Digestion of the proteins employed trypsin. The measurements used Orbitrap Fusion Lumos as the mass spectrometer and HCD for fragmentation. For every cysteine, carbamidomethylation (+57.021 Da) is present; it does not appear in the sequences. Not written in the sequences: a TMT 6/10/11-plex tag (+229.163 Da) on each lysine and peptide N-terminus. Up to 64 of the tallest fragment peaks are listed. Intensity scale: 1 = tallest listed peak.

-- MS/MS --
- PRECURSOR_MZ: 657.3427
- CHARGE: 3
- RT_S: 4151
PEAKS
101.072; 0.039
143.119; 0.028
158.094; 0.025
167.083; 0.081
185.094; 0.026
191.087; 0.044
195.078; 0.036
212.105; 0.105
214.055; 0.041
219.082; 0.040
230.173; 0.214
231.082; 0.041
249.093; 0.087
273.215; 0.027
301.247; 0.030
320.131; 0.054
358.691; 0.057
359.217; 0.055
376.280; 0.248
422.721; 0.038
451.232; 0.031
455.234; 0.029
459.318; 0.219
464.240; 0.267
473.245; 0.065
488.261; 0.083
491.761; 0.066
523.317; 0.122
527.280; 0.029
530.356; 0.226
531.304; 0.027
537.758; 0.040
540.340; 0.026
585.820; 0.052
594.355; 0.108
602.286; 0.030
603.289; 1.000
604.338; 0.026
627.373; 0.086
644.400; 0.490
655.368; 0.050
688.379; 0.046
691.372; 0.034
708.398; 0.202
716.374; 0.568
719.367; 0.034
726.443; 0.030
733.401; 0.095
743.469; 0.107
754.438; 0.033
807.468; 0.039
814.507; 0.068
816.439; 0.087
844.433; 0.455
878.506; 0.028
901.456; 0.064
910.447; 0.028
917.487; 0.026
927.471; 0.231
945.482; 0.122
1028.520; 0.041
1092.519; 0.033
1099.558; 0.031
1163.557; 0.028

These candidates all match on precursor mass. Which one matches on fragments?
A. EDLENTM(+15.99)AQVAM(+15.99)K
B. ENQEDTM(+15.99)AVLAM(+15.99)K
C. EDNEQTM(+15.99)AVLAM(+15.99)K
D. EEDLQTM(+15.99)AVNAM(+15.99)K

Option: D; peptide: EEDLQTM(+15.99)AVNAM(+15.99)K. Count the b and y ions that match: 5 for A, 4 for B, 4 for C and 14 for D.

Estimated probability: 99%
Peaks accounted for:
- imm. Q, 101.072
- M(+15.99)A-CO internal, 191.087
- M(+15.99)A internal, 219.082
- tag ion, 230.173
- TM(+15.99)-H2O internal, 231.082
- TM(+15.99) internal, 249.093
- TM(+15.99)A internal, 320.131
- b1, 359.217
- y1, 376.280
- y2-CH4SO, 459.318
- b2, 488.261
- y2, 523.317
- y3-CH4SO, 530.356
- y3, 594.355
- b3, 603.289
- y4-CH4SO, 644.400
- a4, 688.379
- y4-NH3, 691.372
- y4, 708.398
- b4, 716.374
- y5-CH4SO, 743.469
- y5, 807.468
- y6-CH4SO, 814.507
- a5, 816.439
- b5, 844.433
- y6, 878.506
- a6, 917.487
- b6-H2O, 927.471
- b6, 945.482
- b7-CH4SO, 1028.520
- b7, 1092.519
- b8-CH4SO, 1099.558
- b8, 1163.557